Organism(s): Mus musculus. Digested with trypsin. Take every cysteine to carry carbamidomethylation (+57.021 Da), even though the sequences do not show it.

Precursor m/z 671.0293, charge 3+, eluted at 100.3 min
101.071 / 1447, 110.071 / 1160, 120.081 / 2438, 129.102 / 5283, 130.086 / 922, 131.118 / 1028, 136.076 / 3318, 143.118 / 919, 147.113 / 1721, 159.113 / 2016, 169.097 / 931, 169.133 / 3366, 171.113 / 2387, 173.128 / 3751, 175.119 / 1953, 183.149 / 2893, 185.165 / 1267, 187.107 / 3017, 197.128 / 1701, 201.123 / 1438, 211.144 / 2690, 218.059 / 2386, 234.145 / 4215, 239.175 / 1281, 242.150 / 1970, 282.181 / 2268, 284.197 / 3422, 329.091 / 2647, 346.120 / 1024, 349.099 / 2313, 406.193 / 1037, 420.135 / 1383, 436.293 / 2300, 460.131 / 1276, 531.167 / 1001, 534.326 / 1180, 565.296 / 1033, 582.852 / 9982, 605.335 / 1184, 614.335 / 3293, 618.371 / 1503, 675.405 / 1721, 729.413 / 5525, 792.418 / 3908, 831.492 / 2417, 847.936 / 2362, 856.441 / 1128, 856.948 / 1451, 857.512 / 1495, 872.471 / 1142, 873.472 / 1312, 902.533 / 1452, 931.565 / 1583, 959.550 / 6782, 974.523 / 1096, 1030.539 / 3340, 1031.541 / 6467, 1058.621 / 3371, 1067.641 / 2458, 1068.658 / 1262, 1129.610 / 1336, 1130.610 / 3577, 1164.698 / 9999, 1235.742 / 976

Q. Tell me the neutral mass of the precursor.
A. Take the m/z, subtract 1.00728, multiply what remains by 3, and you get 2010.066 Da.

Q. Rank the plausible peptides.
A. VSIQGCMAPPIKPLLGDSK, probability 99%

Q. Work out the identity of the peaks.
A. 1164.698 [y11], 582.852 [y11++], 729.413 [y7], 129.102 [y1-H2O], 234.145 [y2], 792.418 [y15++], 187.107 [b2], 1067.641 [y10], 847.936 [y16-NH3++], 349.099 [int GCM], 436.293 [int PPIK], 282.181 [b3-H2O], 159.113 [a2], 147.113 [y1], 618.371 [y12++], 857.512 [y8], 856.948 [y16++ 13C], 101.071 [imm Q], 420.135 [int GCMA], 534.326 [y10++], 856.441 [y16++], 406.193 [y4], 346.120 [int QGC], 1235.742 [y12], 169.097 [b2-H2O], 130.086 [y1-NH3]
Likely interfering peptide: VAIVGAGVSGLASIK (2+), giving 171.113 [b2], 284.197 [b3], 675.405 [y7], 831.492 [y9], 902.533 [y10], 959.550 [y11], 1058.621 [y12]